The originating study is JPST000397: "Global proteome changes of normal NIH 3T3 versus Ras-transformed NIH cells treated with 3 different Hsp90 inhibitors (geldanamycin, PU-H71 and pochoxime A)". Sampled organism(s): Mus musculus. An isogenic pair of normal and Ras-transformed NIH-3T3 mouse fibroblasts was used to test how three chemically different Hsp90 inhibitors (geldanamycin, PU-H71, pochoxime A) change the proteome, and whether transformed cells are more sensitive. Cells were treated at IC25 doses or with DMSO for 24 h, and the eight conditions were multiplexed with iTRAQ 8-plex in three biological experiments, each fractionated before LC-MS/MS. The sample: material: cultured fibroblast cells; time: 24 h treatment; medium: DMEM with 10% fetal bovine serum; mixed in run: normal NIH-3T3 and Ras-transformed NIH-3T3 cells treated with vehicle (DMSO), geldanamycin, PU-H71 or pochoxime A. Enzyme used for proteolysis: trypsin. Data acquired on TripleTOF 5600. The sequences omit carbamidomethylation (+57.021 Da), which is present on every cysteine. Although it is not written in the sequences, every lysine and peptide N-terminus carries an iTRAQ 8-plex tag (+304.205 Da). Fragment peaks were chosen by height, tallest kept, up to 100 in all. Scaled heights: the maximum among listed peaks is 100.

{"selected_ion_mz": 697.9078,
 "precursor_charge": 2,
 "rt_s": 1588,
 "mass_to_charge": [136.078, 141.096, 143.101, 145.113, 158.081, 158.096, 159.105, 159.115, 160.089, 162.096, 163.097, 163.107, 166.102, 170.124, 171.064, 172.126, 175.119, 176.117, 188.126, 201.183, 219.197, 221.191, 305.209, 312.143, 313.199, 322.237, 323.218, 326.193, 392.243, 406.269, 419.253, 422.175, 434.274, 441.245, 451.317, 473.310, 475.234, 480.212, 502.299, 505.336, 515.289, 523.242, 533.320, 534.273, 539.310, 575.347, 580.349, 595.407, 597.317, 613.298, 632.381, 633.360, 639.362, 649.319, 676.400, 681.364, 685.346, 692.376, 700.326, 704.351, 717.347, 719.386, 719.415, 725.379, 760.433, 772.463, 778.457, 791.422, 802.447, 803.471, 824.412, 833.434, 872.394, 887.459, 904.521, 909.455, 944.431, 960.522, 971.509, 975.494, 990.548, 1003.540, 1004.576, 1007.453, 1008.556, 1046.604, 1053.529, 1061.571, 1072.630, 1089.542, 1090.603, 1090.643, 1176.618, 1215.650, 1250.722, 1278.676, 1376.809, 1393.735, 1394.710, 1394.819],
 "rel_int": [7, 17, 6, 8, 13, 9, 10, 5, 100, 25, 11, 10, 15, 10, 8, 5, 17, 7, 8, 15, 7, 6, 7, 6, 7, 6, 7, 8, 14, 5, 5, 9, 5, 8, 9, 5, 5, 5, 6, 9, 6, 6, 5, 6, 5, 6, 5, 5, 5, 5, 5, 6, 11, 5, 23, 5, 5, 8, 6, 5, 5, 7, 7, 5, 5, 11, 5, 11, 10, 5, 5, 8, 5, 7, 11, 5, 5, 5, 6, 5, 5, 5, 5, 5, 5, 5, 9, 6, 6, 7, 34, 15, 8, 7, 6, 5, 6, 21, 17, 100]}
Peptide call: SVIDTSTIVR [90%]
Modifications: only the fixed ones
Calculated mass: 1393.8083 Da
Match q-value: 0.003
Protein match: Striatin (Strn, O55106)
Position in protein: 259-268
Species: Mus musculus
Order taken from the database: S6-T7, I8-V9
Ion assignments: y(1) at 175.119 | y(5) at 575.347 | y(6) at 676.400 | y(7) at 791.422 | y(8) at 904.521 | y(9) 2+ at 502.299 | b(1) at 392.243 | b(4) at 719.415 | b(7) at 1008.556 | b(2)-H2O at 473.310 | b(5)-H2O at 802.447 | b(7)-H2O at 990.548 | p at 1394.819